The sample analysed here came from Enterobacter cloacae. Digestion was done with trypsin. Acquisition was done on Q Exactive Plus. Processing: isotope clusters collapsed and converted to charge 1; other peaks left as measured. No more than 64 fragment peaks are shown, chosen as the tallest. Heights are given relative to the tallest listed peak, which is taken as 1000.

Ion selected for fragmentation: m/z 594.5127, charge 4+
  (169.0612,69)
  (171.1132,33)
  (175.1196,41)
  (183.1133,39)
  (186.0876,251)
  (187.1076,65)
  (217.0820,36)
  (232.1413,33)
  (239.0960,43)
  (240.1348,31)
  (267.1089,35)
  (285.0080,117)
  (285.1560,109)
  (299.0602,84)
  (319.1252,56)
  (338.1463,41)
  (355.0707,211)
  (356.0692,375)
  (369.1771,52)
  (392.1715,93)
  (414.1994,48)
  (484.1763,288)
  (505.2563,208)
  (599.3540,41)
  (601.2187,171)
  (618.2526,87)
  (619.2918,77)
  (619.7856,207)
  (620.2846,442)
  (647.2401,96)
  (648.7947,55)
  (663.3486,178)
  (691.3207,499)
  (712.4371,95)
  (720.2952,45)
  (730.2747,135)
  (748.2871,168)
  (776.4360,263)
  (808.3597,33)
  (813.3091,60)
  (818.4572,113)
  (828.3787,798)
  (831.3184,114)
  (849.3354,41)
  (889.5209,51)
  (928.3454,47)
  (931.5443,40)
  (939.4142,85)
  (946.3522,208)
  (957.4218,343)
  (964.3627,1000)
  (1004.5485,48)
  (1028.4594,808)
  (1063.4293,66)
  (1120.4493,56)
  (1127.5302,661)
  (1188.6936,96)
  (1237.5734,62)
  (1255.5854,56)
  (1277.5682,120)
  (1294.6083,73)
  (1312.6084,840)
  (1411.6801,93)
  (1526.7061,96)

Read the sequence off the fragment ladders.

Converting the precursor at m/z 594.5127 (4+) to neutral mass gives 2374.022 Da.

Take water plus a proton (19.018) as the start and read the y series from the C-terminus:
y1 175.1196: +156.1018 = R
y2 232.1413: +57.0217 = G
y3 392.1715: +160.0302 = C(+57.02)
y4 505.2563: +113.0848 = L/I
y5 620.2846: +115.0283 = D
y6 691.3207: +71.0361 = A
y7 828.3787: +137.0580 = H
y8 957.4218: +129.0431 = E
y9 1028.4594: +71.0376 = A
y10 1127.5302: +99.0708 = V
y11 1255.5854: +128.0552 = Q
y12 1312.6084: +57.0230 = G
y13 1411.6801: +99.0717 = V
y14 1526.7061: +115.0260 = D
From the last y ion up to MH+: 848.32 = a gap (residues unknown)

Take a proton (1.007) as the start and read the b series from the N-terminus:
b ion 484.1763: +483.1690 = a gap (residues unknown)
b ion 647.2401: +163.0638 = Y
b ion 748.2871: +101.0470 = T
b ion 849.3354: +101.0483 = T
b ion 964.3627: +115.0273 = D
b ion 1063.4293: +99.0666 = V
b ion 1120.4493: +57.0200 = G

So far the sequence reads [483.1690 Da]YTTDVGQVAEHADLC[Carbamidomethyl]GR, with masses in place of the unread parts. Any L could be I.

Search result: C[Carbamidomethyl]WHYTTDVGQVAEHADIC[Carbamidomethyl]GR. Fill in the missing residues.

C[Carbamidomethyl]WH weighs 483.169, for the gap of 483.1690.
Whole peptide: calculated 2374.022 Da, measured 2374.022.

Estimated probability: 99%
Fragment assignments:
internal-VA	171.11
y1	175.12
internal-GQ	186.09
internal-TD	217.08
y2	232.14
internal-EH	267.11
internal-VGQ	285.16
a2	319.13
internal-AEH	338.15
y3	392.17
b3	484.18
y4	505.26
y11-H2O++	619.29
y11-NH3++	619.79
y5	620.28
b4	647.24
y6	691.32
a5	720.30
b5-H2O	730.27
b5	748.29
y7	828.38
b6-H2O	831.32
b6	849.34
y8-H2O	939.41
b7-H2O	946.35
y8	957.42
b7	964.36
y9	1028.46
b8	1063.43
b9	1120.45
y10	1127.53
y11-H2O	1237.57
y11	1255.59
y12-H2O	1294.61
y12	1312.61
y13	1411.68
y14	1526.71